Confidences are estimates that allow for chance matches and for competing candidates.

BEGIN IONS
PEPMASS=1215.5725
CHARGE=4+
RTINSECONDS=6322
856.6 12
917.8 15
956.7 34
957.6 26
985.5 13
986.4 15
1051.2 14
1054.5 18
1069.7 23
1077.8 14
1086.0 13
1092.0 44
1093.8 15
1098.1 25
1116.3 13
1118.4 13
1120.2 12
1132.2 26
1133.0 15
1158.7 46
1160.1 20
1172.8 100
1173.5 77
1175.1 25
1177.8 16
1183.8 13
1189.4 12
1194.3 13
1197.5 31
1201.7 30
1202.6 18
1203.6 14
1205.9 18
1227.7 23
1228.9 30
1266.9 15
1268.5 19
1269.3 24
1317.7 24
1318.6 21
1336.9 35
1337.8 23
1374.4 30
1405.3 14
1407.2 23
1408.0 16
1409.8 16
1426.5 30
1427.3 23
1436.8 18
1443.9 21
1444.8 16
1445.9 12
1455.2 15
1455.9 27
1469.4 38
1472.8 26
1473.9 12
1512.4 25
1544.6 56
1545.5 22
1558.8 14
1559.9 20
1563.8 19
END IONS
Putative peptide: none found
Measured neutral mass: 4858.261 Da

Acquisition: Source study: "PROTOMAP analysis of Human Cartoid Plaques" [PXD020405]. The origin of the sample is Homo sapiens. Proteins were proteolysed with trypsin. Fragmentation technique: CID. Fragments were measured at unit resolution, so match them within 0.5 m/z.